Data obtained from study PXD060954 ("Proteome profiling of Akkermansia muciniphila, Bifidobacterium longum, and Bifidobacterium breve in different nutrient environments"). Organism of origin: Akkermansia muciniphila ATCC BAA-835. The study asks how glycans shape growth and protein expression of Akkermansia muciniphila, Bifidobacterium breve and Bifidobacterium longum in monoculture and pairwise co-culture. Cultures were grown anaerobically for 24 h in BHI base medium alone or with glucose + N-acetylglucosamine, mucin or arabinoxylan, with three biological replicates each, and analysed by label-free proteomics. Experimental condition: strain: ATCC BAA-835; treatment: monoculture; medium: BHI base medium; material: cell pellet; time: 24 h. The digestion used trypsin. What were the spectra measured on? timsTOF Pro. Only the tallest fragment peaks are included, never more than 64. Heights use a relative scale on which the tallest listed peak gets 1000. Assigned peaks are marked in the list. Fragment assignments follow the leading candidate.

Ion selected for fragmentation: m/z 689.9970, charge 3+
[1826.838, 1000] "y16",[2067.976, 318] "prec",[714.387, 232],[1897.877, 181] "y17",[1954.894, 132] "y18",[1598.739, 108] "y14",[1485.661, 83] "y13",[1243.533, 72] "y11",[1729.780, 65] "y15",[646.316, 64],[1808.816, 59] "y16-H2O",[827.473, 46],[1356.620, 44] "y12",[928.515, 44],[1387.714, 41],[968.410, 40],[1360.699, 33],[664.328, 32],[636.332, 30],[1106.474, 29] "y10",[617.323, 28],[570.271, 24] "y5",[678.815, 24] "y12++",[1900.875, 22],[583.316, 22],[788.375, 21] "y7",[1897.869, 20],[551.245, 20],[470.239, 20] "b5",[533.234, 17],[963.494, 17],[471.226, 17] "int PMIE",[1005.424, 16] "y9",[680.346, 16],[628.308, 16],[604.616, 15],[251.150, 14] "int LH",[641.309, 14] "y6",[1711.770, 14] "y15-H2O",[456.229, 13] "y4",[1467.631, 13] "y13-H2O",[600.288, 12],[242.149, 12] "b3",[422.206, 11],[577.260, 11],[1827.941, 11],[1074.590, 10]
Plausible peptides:
1. LGAPMIELHTGC[Carbamidomethyl]FANHSGR [0.99]
Modifications: carbamidomethylation on C12
Molecular formula: C88H138N28O26S2
Monoisotopic mass: 2066.9778 Da
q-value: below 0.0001
Species: Akkermansia muciniphila
Measured neutral mass: 2066.969 Da
Stretches of unproven order: G11-C12, H16-R19
Likely interfering peptide: TGSGFTLPGGGVTAR [z=2] - b6 (551.245), b7 (664.328), y8 (714.387), y9 (827.473), y10 (928.515)